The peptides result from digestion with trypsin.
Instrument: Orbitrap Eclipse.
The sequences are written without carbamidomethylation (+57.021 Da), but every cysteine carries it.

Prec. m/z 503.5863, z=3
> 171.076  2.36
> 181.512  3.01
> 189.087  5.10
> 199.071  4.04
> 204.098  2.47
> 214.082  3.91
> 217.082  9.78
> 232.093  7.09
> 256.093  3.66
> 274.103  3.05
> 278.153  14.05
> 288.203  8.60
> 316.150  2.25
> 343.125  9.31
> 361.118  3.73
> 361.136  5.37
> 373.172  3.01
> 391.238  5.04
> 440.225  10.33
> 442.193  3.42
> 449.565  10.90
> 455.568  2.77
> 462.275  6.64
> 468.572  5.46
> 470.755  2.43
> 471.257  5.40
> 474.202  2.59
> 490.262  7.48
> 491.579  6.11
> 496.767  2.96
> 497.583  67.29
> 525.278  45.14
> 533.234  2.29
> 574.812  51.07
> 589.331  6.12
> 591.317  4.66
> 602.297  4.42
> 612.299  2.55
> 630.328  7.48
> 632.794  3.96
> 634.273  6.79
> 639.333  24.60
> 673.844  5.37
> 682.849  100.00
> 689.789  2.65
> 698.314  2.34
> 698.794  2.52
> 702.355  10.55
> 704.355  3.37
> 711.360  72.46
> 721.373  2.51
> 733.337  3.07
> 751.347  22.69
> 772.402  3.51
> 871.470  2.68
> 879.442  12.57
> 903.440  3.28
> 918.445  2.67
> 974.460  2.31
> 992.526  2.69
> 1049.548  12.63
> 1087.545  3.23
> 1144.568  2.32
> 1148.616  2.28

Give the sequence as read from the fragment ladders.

Precursor at m/z 503.5863 and 3+, hence neutral mass 1507.737 Da.

For the y series, read from the C-terminus and start from water plus a proton (19.018):
y2 278.153: +259.135 = a gap that could be K + M
y3 391.238: +113.085 = L/I
y4 462.275: +71.037 = A
y5 591.317: +129.042 = E
y6 751.347: +160.030 = C(+57.02)
y7 879.442: +128.095 = K
y8 992.526: +113.084 = L/I
y9 1049.548: +57.022 = G
y10 1148.616: +99.068 = V
From the end of the y ladder to the whole peptide (MH+): 360.13 = an unread stretch

b ladder, read from the N-terminal end, beginning with a proton (1.007):
b? 232.093: +231.086 = a gap that could be A + C(+57.02)
b? 361.136: +129.043 = E

Putting the steps together: <gap 231.086>EVGLKCEAL<gap 259.135>. This is not a full sequence. Any L could be I.

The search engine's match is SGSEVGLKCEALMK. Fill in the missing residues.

231.086 = SGS (calculated 231.086)
259.135 = MK (calculated 259.135)
Calculated mass 1507.737 Da; observed 1507.737 Da.

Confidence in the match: 0.99
Annotation: internal SE-CO (189.087), internal SE-H2O (199.071), a3 (204.098), b3-H2O (214.082), internal SE (217.082), b3 (232.093), internal GSE-H2O (256.093), internal GSE (274.103), y2 (278.153), internal SEV (316.150), b4-H2O (343.125), internal CEA (361.118), b4 (361.136), internal GSEV (373.172), y3 (391.238), y7++ (440.225), b5-H2O (442.193), y12+++ (455.568), y4 (462.275), internal CEAL (474.202), y8++ (496.767), p-H2O+++ (497.583), y9++ (525.278), y10++ (574.812), y5 (591.317), b7-H2O (612.299), y11-H2O++ (630.328), y11++ (639.333), y12-H2O++ (673.844), y12++ (682.849), y13-H2O++ (702.355), y13++ (711.360), y6-H2O (733.337), y6 (751.347), y7 (879.442), y8 (992.526), y9 (1049.548), y10 (1148.616)